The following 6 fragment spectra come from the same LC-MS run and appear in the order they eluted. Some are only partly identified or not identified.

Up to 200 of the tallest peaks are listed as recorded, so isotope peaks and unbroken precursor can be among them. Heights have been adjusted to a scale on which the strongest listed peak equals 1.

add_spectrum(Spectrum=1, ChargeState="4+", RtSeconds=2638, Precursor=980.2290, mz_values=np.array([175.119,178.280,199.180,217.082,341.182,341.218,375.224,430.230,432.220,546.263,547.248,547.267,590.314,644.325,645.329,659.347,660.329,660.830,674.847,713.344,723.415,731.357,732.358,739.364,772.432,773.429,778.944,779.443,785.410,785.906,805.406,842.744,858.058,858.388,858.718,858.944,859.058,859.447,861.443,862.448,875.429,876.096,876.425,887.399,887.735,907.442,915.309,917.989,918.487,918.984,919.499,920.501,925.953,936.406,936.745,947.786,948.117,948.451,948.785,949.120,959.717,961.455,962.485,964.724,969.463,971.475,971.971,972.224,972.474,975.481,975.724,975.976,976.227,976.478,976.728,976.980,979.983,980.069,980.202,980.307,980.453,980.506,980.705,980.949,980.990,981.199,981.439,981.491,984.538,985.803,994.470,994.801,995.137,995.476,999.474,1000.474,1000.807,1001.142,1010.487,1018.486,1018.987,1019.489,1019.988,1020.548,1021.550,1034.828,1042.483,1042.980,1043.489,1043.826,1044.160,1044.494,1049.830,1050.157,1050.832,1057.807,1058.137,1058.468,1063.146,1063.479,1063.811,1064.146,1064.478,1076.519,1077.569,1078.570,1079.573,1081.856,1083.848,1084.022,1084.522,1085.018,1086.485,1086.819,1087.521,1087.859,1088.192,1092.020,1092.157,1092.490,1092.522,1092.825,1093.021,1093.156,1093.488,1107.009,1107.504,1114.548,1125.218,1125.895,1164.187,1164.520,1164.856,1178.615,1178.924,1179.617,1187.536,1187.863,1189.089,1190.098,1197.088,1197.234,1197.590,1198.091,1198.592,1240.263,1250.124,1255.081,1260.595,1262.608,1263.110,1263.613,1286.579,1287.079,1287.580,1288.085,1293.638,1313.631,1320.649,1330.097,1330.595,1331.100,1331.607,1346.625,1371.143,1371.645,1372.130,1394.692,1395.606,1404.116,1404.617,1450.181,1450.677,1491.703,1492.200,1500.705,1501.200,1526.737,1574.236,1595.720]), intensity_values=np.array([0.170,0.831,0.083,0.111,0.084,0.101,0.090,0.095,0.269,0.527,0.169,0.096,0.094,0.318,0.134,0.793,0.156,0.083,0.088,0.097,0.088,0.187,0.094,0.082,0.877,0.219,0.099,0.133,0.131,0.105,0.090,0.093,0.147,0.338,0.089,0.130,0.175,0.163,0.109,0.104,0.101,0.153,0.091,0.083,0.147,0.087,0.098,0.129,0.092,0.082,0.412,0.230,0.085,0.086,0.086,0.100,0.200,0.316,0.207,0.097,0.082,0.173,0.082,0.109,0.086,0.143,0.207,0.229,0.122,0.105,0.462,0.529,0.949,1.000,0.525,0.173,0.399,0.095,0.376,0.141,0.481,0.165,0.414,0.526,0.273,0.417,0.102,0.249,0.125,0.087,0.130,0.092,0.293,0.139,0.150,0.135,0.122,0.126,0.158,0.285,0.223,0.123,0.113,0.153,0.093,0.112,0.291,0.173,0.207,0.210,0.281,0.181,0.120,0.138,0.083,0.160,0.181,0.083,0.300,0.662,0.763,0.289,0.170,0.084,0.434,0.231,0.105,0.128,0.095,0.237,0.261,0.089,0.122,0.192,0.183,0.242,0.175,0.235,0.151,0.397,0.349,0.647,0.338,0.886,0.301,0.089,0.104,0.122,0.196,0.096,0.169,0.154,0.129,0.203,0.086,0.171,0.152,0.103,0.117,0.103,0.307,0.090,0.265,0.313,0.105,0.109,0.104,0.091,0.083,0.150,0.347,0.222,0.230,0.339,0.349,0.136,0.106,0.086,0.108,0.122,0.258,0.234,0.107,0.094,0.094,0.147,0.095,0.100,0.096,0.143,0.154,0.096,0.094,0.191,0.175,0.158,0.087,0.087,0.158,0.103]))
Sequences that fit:
1) LINKETGEVKDQDVFMGDFPIM[Oxidation]TDTGTFIINGAER: 50%
2) LINKETGEVKDQDVFM[Oxidation]GDFPIMTDTGTFIINGAER: 50%
The fragments leave the site open.
Species: Bacillus subtilis
Peak labels for the first candidate: parent-NH3(4+) M+2 976.48 | parent-NH3(4+) M+1 976.23 | y7 772.43 | y6 659.35 | parent-NH3(4+) 975.98 | y5 546.26 | parent-NH3(4+) M+3 976.73 | parent-H2O(4+) 975.72 | y10 1077.57 | y8 919.50 | b22(2+) M+1 1263.11 | b25(3+) M+2 948.45 | y4 432.22 | b19(2+) M+1 1084.52 | b19(2+) 1084.02 | y10 M+1 1078.57 | y8 M+1 920.50 | b22(2+) M+2 1263.61 | y7 M+1 773.43 | b25(3+) M+3 948.79 | y11 1178.62 | b25(3+) M+1 948.12 | b27-NH3(2+) 1491.70 | b27-NH3(2+) M+1 1492.20 | y11 M+1 1179.62 | y1 175.12 | b15(2+) M+1 859.45 | b18(2+) 1010.49 | y9 1020.55 | b22(2+) 1262.61 | b14(2+) 785.41 | b15(2+) 858.94 | b9 984.54 | b21(2+) 1189.09 | y12 1293.64 | b14(2+) M+1 785.91 | y10 M+2 1079.57 | b3 341.22 | y13 1394.69 | b25(3+) 947.79 | y5 M+1 547.27 | y9 M+1 1021.55 | b19(2+) M+2 1085.02 | a2 199.18

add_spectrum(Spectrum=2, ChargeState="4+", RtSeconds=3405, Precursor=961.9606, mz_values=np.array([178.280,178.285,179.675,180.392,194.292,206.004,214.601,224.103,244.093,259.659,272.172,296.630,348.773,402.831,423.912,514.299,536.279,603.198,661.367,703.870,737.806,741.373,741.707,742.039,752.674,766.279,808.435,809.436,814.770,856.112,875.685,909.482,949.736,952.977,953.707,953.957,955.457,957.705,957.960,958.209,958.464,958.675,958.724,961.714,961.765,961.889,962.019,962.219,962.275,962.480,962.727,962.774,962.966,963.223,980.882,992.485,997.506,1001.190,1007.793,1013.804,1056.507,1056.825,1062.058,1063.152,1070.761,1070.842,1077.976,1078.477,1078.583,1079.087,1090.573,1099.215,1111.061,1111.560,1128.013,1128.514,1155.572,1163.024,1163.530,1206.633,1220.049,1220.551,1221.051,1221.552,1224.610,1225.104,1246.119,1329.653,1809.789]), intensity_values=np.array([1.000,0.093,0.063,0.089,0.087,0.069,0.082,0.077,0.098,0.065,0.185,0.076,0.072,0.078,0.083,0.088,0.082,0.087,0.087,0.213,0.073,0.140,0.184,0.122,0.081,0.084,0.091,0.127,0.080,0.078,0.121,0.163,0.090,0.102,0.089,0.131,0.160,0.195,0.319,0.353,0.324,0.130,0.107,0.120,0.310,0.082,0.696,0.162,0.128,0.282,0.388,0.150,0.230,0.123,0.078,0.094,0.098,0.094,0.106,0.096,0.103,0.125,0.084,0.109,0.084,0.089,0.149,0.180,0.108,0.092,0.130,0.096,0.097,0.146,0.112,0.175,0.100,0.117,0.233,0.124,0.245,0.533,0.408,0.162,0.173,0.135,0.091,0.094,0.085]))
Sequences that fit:
1) KSVNQDEPTMYHLFYGDEVANPGTELTFFEIPR: 90%
Theoretical neutral mass: 3843.8090 Da | Error: +1.1 ppm | Matched intensity: 29% | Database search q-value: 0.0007 | Species: Bacillus subtilis
Peak labels: b21(2+) M+1 1220.55 | b21(2+) M+2 1221.05 | parent-NH3(4+) M+2 958.21 | parent-NH3(4+) M+3 958.46 | parent-NH3(4+) M+1 957.96 | b21(2+) 1220.05 | b20(2+) M+1 1163.53 | y12(2+) 703.87 | parent-NH3(4+) 957.71 | y2 272.17 | b18(2+) M+1 1078.48 | y7 909.48 | b21(2+) M+3 1221.55 | b18(2+) 1077.98 | b20(2+) 1163.02 | y6 808.44 | y4 514.30 | y5 661.37

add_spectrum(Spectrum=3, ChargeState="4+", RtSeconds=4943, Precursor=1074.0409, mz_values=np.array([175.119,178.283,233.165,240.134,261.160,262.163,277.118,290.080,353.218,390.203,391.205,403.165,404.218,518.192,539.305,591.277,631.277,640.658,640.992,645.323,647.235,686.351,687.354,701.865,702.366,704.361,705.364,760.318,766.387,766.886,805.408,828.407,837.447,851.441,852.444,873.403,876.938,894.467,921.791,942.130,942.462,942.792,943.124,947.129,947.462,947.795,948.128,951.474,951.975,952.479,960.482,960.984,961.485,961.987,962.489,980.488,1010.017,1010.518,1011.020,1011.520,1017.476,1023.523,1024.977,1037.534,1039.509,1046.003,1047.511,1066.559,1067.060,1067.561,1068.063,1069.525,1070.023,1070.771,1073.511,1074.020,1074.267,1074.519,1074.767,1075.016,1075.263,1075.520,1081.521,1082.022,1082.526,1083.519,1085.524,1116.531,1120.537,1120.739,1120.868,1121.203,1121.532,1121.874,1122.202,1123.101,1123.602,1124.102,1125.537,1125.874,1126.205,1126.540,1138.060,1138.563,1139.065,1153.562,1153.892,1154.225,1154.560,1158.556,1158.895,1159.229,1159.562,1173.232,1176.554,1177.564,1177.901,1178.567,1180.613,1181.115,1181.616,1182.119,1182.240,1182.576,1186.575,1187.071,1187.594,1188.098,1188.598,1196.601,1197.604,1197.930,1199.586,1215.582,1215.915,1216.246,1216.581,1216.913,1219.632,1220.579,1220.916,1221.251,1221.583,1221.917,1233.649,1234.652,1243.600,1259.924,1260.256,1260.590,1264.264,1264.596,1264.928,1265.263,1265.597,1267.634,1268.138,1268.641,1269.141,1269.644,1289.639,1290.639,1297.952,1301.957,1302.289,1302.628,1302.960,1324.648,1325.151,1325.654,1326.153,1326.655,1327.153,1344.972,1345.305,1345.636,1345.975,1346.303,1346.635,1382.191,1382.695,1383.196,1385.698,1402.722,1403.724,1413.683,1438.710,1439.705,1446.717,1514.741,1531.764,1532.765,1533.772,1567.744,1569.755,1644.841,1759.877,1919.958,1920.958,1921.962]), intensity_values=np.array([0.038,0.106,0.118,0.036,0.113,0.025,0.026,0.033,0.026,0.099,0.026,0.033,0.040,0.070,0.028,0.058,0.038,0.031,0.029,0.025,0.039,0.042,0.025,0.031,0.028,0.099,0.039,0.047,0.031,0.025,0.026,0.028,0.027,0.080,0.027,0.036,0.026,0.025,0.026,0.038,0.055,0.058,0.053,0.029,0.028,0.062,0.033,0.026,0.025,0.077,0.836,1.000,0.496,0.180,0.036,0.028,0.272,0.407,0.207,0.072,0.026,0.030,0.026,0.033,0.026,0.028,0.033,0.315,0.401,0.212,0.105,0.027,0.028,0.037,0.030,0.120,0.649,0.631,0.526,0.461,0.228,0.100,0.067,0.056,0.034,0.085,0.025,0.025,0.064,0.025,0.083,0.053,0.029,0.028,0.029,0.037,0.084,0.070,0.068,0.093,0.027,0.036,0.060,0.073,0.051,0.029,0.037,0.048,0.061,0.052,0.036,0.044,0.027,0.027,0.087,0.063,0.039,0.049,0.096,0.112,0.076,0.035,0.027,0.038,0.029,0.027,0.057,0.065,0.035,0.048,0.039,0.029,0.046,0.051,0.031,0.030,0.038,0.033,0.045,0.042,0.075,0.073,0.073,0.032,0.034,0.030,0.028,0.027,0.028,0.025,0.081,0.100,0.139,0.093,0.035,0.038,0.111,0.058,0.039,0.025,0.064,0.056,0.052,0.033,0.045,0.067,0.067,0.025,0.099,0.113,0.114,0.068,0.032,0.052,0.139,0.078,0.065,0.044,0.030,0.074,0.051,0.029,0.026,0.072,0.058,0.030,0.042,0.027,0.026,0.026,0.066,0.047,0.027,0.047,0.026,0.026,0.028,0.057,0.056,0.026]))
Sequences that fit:
1) LFNDTITNQELLELDC[+71.0371]DILVPAAIENQITEENAHNIR: 90%
Species: Bacillus subtilis
Peak labels: y17(2+) M+1 960.98 | y17(2+) 960.48 | y17(2+) M+2 961.49 | y18(2+) M+1 1010.52 | y19(2+) M+1 1067.06 | y19(2+) 1066.56 | y18(2+) 1010.02 | y19(2+) M+2 1067.56 | y18(2+) M+2 1011.02 | y17(2+) M+3 961.99 | a2 233.17 | y23(2+) M+2 1326.15 | y23(2+) M+1 1325.65 | b2 261.16 | y21(2+) M+1 1181.12 | y22(2+) M+1 1268.14 | y19(2+) M+3 1068.06 | b6 704.36 | y23(2+) 1325.15 | y21(2+) 1180.61 | b10 1176.55 | y9 1083.52 | y20(2+) M+1 1123.60 | y21(2+) M+2 1181.62 | y18(2+) M+3 1011.52 | b12 1402.72 | y20(2+) M+2 1124.10 | internal LDC[+71.0371]D 518.19 | y23(2+) M+3 1326.66 | b13 1531.76 | b11 1289.64 | b10 M+1 1177.56 | b12 M+1 1403.72 | y22(2+) M+2 1268.64 | b5 591.28 | y17 1919.96 | b11 M+1 1290.64 | y17 M+1 1920.96 | b10 M+2 1178.57 | y10 1196.60 | y13 1567.74 | b13 M+1 1532.77 | y12 1438.71 | b6-H2O 686.35 | y22(2+) M+3 1269.14 | b6 M+1 705.36 | y10 M+1 1197.60 | y22(2+) 1267.63 | y1 175.12 | y20(2+) 1123.10 | internal PAA 240.13 | y21(2+) M+3 1182.12 | internal DC[+71.0371] 290.08 | b9 1047.51 | internal LDC[+71.0371] 403.17 | y17(3+) 640.66 | y17(3+) M+1 640.99 | b15 1759.88 | y34(4+) 980.49 | y4 539.31 | b13 M+2 1533.77 | y12 M+1 1439.71 | b7 805.41 | y17-H2O(2+) 951.47 | b13-NH3 1514.74 | internal PAAI 353.22 | y17 M+2 1921.96 | b14 1644.84 | b12-NH3 1385.70 | y17-H2O(2+) M+1 951.98 | b2 M+1 262.16 | b6-H2O M+1 687.35

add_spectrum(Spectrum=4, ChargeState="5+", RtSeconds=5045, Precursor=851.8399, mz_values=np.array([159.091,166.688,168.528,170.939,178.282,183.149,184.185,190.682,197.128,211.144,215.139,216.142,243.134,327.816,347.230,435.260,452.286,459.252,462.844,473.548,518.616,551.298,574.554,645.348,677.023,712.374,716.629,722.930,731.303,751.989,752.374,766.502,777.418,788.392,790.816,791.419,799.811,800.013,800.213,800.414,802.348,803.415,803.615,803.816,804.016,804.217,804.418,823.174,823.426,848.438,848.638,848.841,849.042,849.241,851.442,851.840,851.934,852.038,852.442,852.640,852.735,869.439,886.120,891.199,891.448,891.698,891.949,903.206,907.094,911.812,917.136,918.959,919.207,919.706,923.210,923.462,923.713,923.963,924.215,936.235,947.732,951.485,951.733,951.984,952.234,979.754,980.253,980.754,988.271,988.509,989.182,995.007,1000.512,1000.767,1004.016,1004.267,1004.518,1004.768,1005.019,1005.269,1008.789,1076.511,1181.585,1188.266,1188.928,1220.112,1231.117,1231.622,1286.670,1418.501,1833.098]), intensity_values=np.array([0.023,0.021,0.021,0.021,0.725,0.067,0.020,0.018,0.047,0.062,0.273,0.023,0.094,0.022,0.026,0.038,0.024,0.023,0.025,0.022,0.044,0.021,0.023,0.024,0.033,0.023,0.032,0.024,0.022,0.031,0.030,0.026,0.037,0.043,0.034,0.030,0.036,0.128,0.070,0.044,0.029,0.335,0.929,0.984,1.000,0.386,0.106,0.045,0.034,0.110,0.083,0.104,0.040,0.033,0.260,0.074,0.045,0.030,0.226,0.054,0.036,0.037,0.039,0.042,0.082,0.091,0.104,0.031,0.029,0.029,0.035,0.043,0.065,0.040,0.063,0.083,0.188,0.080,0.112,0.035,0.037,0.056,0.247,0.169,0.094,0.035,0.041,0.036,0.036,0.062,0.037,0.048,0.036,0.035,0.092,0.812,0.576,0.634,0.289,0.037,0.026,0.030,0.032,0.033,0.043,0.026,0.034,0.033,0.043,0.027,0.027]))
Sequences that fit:
1) EIPILQSADSHTTIWVLVHEADM[Oxidation]VPAVNALHEVFELSK: 60%
Peak labels: y36(5+) M+3 804.02 | y36(5+) M+2 803.82 | y36(5+) M+1 803.62 | y36(5+) 803.42 | a2 215.14 | parent-NH3(5+) 848.44 | y16-NH3(2+) 891.95 | parent-NH3(5+) M+2 848.84 | b2 243.13 | parent-NH3(5+) M+1 848.64 | parent(5+) 851.84 | y8 988.51 | y14(3+) 518.62 | y11 1286.67 | parent-NH3(5+) M+3 849.04 | b4-H2O 435.26 | y14(2+) 777.42 | y24(3+) 917.14 | parent(5+) M+1 852.04 | y3 347.23 | b22-NH3(2+) 1220.11 | a2 M+1 216.14 | W immonium 159.09 | y9(2+) 551.30

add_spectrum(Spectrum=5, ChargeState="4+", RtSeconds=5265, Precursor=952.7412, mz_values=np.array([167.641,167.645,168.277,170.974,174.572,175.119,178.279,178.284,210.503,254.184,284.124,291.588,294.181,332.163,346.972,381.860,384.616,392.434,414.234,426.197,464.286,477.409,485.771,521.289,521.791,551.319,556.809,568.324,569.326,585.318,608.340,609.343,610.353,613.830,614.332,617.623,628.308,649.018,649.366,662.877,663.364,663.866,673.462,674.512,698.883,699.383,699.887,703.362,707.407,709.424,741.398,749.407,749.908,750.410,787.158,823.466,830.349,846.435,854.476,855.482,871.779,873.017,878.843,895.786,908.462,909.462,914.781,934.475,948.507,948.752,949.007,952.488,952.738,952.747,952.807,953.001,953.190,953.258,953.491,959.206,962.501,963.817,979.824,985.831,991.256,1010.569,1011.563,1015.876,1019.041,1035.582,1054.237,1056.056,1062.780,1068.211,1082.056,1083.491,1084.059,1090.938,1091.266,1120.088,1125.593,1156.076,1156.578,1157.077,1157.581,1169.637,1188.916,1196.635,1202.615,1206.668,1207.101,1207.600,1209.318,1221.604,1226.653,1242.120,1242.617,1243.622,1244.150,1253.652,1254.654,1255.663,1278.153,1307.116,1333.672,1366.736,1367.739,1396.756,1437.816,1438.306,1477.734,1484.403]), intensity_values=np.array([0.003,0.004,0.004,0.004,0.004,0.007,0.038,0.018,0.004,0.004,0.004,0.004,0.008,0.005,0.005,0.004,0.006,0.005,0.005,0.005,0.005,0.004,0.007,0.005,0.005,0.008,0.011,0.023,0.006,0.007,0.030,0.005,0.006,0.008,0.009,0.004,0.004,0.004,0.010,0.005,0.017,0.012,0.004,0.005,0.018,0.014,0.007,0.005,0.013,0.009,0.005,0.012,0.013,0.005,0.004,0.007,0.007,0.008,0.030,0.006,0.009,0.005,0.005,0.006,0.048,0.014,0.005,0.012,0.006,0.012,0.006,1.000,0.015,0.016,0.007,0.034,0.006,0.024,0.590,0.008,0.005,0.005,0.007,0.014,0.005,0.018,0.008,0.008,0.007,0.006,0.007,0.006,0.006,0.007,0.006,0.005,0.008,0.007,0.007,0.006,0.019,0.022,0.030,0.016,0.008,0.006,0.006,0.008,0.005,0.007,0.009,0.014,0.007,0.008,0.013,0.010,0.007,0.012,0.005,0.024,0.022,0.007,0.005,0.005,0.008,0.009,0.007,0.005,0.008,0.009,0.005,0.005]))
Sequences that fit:
1) DGKLPVVNFAAGGVATPADAALMM[Oxidation]QLGADGVFVGSGIFK: 70%
2) DGKLPVVNFAAGGVATPADAALM[Oxidation]MQLGADGVFVGSGIFK: 30%
The fragments leave the site open.
Species: Bacillus subtilis
Peak labels for the first candidate: y8 854.48 | y23(2+) M+1 1156.58 | y6 608.34 | y13 1253.65 | y13 M+1 1254.65 | y23(2+) 1156.08 | y11 1125.59 | b15(2+) 698.88 | y10 1010.57 | b14(2+) 663.36 | y23(2+) M+2 1157.08 | parent(4+) 952.74 | b15(2+) M+1 699.38 | b16(2+) M+1 749.91 | b13 1226.65 | y7 707.41 | b16(2+) 749.41 | b14(2+) M+1 663.87 | y18-H2O(2+) 934.48 | b11(2+) 556.81 | y25(2+) 1242.12 | b13(2+) M+1 614.33 | b7 709.42 | y14 1366.74 | y2 294.18 | y23(2+) M+3 1157.58 | b23(2+) 1084.06 | b25(2+) 1221.60 | b13(2+) 613.83 | y12 1196.64 | y5 551.32 | b28-NH3(2+) 1333.67 | y10 M+1 1011.56 | y14 M+1 1367.74 | y13 M+2 1255.66 | b9(2+) 485.77 | y25(2+) M+1 1242.62 | b8 823.47 | b12(2+) 585.32 | b15(2+) M+2 699.89 | b6 610.35 | b12 1169.64 | y8 M+1 855.48 | b31(2+) 1477.73 | b4 414.23 | b16(2+) M+2 750.41 | y6 M+1 609.34 | b10(2+) 521.29 | b10(2+) M+1 521.79 | internal PADAA 426.20 | b26(2+) 1278.15 | b15 1396.76 | y4 464.29 | b3-NH3 284.12

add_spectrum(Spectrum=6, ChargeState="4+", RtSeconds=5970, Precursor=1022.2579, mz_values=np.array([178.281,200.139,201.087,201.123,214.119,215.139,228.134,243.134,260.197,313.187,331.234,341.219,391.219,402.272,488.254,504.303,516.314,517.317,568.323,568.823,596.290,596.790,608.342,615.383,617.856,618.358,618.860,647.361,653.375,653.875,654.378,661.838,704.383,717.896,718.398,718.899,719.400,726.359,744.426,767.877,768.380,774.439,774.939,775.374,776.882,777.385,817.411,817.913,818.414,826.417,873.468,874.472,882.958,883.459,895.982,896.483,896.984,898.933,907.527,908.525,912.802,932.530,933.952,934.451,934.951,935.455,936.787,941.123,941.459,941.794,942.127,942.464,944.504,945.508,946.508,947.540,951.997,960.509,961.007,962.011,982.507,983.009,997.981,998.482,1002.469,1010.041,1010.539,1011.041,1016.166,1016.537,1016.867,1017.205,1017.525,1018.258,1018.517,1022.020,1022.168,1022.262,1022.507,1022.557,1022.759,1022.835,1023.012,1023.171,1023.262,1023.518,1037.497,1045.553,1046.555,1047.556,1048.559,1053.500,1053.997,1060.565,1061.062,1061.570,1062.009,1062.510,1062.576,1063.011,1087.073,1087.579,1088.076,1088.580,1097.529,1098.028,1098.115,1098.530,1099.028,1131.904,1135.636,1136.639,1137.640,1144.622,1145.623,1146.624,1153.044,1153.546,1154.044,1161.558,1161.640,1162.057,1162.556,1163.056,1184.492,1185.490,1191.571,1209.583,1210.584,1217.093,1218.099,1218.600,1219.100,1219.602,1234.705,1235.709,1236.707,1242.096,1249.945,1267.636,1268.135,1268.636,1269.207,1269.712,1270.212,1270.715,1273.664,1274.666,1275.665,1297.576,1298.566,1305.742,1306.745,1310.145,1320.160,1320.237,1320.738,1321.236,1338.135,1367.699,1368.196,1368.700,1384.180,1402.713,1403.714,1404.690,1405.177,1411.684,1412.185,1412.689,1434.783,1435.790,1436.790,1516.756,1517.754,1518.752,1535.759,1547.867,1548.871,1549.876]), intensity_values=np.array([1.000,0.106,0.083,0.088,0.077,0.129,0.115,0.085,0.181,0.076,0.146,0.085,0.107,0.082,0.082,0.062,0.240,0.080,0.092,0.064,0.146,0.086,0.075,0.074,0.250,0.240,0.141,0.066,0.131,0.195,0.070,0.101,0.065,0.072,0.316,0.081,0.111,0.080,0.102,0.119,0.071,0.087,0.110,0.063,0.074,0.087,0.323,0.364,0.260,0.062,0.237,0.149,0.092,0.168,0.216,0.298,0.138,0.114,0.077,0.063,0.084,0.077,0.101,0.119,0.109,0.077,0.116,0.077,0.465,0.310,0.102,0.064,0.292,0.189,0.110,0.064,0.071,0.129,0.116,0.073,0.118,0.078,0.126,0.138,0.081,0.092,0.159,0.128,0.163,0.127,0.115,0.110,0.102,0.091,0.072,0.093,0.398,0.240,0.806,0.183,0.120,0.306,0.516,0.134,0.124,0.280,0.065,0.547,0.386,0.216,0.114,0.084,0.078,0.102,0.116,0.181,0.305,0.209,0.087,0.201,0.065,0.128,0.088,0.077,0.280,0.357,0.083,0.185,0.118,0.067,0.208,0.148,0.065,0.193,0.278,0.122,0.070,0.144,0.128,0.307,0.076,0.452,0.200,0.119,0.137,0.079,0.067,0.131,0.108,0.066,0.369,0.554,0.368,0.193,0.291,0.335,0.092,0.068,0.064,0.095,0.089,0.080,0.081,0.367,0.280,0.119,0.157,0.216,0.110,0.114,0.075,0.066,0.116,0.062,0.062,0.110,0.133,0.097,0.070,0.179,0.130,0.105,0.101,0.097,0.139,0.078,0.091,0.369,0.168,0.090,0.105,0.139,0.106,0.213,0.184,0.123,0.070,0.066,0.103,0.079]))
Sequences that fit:
1) NLLM[Oxidation]ESGLYTAIETVIQAQQAAATAAIISSTAASHTHDGN: 90%
Theoretical neutral mass: 4085.0012 Da | Error: +0.3 ppm | Matched intensity: 28% | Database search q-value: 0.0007 | Species: Bacillus subtilis
Peak labels: parent(4+) M+1 1022.51 | y25(2+) M+1 1218.60 | parent(4+) M+3 1023.01 | y24(2+) M+1 1162.06 | y25(2+) 1218.10 | y25(2+) M+2 1219.10 | y23(2+) M+1 1098.03 | y24(2+) 1161.56 | y22(2+) 1062.01 | y23(2+) 1097.53 | parent(4+) 1022.26 | y31-NH3(2+) 1516.76 | y22(2+) M+1 1062.51 | y22(2+) M+2 1063.01 | y24(2+) M+2 1162.56 | y25(2+) M+3 1219.60 | y23(2+) M+2 1098.53 | y24-NH3(2+) M+1 1153.55 | y21(2+) M+1 998.48 | y12 1184.49 | b11 1209.58 | y24-NH3(2+) M+2 1154.04 | y21(2+) 997.98 | parent(4+) M+2 1022.76 | y20(2+) M+1 934.45 | y24(2+) M+3 1163.06 | y23(2+) M+3 1099.03 | b2 228.13 | y13 1297.58 | y20(2+) M+2 934.95 | b11 M+1 1210.58 | a2 200.14 | y20(2+) 933.95 | y26(2+) 1267.64 | y26(2+) M+1 1268.14 | b3 341.22 | y22-NH3(2+) 1053.50 | b4 488.25 | y26(2+) M+2 1268.64 | y12 M+1 1185.49 | y22-NH3(2+) M+1 1054.00 | y20(2+) M+3 935.46 | y24-NH3(2+) 1153.04 | b11-H2O 1191.57 | b9 1037.50

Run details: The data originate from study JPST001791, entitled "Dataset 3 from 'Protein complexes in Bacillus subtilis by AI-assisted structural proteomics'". Source species: Bacillus subtilis subsp. subtilis str. 168. The sample: strain: 168; material: cells, soluble proteome; treatment: in-cell crosslinking with DSSO; extract: crosslinked peptides enriched by cation exchange and size exclusion chromatography. The peptides come from proteins digested with trypsin. Which instrument? Orbitrap Fusion Lumos.